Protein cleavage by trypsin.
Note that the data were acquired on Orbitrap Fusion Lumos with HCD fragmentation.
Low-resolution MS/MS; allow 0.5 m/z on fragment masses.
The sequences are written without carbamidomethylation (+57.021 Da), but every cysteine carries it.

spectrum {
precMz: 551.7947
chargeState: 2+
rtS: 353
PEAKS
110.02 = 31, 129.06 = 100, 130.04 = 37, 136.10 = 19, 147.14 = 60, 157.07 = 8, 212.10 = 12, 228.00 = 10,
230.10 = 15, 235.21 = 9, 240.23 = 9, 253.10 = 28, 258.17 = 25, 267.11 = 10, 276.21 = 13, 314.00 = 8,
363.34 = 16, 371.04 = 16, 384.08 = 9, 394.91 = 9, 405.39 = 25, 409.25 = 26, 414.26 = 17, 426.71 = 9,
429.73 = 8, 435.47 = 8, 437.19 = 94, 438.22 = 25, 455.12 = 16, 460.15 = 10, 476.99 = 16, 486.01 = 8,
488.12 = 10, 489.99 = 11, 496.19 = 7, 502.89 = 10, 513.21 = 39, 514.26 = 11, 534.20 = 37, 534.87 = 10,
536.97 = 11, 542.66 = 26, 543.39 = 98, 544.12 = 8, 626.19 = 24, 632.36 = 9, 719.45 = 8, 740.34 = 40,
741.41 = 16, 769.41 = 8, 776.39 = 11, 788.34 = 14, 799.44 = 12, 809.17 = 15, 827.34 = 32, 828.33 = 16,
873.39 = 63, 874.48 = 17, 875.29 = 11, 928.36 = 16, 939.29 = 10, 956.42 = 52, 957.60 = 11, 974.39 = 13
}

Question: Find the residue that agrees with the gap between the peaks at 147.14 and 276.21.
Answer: gap=129.07; residue=glutamate (E); residue mass=129.04

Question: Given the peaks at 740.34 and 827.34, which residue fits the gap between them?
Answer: Measured gap 87.00 versus residue mass 87.03: a match to serine (S).

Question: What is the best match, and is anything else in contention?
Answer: RQVELNSEK - 99%

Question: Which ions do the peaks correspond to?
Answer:
129.06	a1 or y1-H2O
147.14	y1
956.42	b8
740.34	b6
513.21	b4
827.34	b7
542.66	p-H2O++
626.19	b5
741.41	b6 13C
828.33	b7 13C
276.21	y2
514.26	b4 13C
957.60	b8 13C
267.11	b2-H2O
460.15	y4-NH3
384.08	b3
496.19	b4-NH3

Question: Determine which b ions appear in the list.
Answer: b3, b4, b5, b6, b7 and b8.